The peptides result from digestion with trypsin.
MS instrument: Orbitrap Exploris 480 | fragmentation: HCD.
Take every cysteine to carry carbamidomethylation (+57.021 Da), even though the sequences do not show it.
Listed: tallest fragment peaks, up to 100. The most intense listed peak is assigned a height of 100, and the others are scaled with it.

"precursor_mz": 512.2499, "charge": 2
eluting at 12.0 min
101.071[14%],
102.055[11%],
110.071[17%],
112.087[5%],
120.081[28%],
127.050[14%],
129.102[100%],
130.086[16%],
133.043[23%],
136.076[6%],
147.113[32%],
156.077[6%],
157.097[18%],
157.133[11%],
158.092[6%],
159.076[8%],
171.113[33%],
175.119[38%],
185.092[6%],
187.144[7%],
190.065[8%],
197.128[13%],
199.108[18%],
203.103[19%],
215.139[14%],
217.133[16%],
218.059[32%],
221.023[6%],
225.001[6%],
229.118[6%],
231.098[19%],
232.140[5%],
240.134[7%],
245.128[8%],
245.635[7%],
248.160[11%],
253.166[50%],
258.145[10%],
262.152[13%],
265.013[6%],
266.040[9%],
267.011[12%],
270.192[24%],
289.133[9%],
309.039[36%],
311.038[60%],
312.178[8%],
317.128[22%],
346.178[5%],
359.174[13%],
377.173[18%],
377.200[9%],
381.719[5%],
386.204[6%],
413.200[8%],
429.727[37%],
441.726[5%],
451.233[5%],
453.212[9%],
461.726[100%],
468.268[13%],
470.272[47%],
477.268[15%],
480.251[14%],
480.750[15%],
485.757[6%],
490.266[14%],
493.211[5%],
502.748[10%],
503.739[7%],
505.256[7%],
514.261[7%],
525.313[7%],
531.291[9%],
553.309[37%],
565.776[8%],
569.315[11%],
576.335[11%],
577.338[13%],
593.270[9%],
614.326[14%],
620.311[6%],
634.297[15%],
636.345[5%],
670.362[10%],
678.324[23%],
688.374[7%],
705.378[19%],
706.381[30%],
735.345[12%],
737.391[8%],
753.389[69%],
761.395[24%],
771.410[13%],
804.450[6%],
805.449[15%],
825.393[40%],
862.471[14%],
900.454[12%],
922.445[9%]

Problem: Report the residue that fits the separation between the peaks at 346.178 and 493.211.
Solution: The separation is 147.033, consistent with methionine (M) with oxidation at residue mass 147.035.

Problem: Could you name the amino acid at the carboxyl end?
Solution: K (lysine).

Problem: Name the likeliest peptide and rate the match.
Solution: TPFM(ox)QQQK
Confidence: 99%

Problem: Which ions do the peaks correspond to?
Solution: {"147.113": "y1", "531.291": "y4", "678.324": "y5", "825.393": "y6", "413.200": "y6^2", "922.445": "y7", "461.726": "y7^2", "199.108": "b2", "346.178": "b3", "493.211": "b4", "129.102": "y1-H2O", "130.086": "y1-NH3", "258.145": "y2-NH3", "386.204": "y3-NH3", "514.261": "y4-NH3", "614.326": "y5-CH4SO", "761.395": "y6-CH4SO", "429.727": "y7-CH4SO^2", "453.212": "y7-NH3^2", "171.113": "a2", "480.251": "precursor-CH4SO^2", "503.739": "precursor-NH3^2", "101.071": "immonium Q", "120.081": "immonium F", "480.750": "precursor-CH4SO^2 13C"}